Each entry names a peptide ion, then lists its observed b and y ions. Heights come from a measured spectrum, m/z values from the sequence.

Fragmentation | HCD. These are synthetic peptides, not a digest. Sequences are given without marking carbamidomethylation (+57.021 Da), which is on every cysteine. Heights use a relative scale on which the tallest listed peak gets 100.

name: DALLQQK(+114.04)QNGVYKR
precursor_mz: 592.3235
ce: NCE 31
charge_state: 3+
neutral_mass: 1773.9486
m/e            rel_int [%]    annotation
175.119        16             y1
187.071        48             b2
300.155        52             b3
303.214        7              y2
311.687        2              y5^2
413.239        7              b4
432.738        3              y7^2
466.277        17             y3
541.298        2              b5
553.807        24             y8^2
565.346        5              y4
617.836        23             y9^2
622.367        16             y5
681.865        58             y10^2
736.410        22             y6
738.408        100            y11^2
794.950        33             y12^2
830.468        4              y13^2
864.469        13             y7
1106.607       7              y8
1234.665       5              y9
END

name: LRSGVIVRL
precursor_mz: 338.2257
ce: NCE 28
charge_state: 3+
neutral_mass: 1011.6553
m/e            rel_int [%]    annotation
207.627        2              b4^2
250.681        5              y4^2
270.192        4              b2
288.203        12             y2
357.224        2              b3
372.242        5              y7^2
387.271        100            y3
414.246        55             b4
450.293        3              y8^2
500.355        60             y4
513.314        61             b5
599.424        2              y5
626.398        3              b6
END

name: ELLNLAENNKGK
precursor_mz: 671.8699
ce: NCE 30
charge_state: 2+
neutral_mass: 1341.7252
m/e            rel_int [%]    annotation
147.113        3              y1
204.134        10             y2
243.134        100            b2
356.218        59             b3
446.272        11             y4
494.265        14             y9^2
550.807        15             y10^2
560.315        12             y5
607.349        2              y11^2
689.358        1              y6
760.395        2              y7
873.479        1              y8
897.468        2              b8
987.522        84             y9
1100.606       26             y10
END

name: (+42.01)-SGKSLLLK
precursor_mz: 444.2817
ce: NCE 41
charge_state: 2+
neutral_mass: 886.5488
m/e            rel_int [%]    annotation
147.113        100            y1
260.197        50             y2
315.166        15             b3
351.250        1              y6^2
373.281        15             y3
379.760        3              y7^2
402.198        26             b4
486.365        4              y4
515.282        32             b5
573.397        19             y5
628.366        6              b6
701.492        1              y6
758.513        4              y7
END

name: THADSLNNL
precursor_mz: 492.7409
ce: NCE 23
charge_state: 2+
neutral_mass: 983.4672
m/e            rel_int [%]    annotation
132.102        21             y1
239.114        13             b2
246.145        37             y2
310.151        6              b3
313.151        11             b6^2
360.188        9              y3
370.172        19             b7^2
425.178        11             b4
427.194        44             b8^2
512.210        45             b5
560.304        1              y5
625.294        66             b6
739.337        100            b7
746.368        2              y7
853.380        61             b8
END

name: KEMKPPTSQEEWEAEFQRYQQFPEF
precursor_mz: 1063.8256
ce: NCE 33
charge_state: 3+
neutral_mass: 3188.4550
m/e            rel_int [%]    annotation
166.086        5              y1
258.145        5              b2
295.129        8              y2
389.185        17             b3
392.182        100            y3
517.280        31             b4
539.250        17             y4
578.787        2              b10^2
614.333        5              b5
643.308        5              b11^2
736.348        3              b12^2
800.869        3              b13^2
812.433        2              b7
836.388        3              b14^2
899.466        1              b8
900.909        2              b15^2
1027.524       2              b9
1114.532       4              y8
1116.523       2              b18^2
1198.055       2              b19^2
1242.590       3              y9
1262.084       3              b20^2
1285.609       3              b11
1326.113       4              b21^2
1389.659       2              y10
1399.648       3              b22^2
1401.146       3              y22^2
END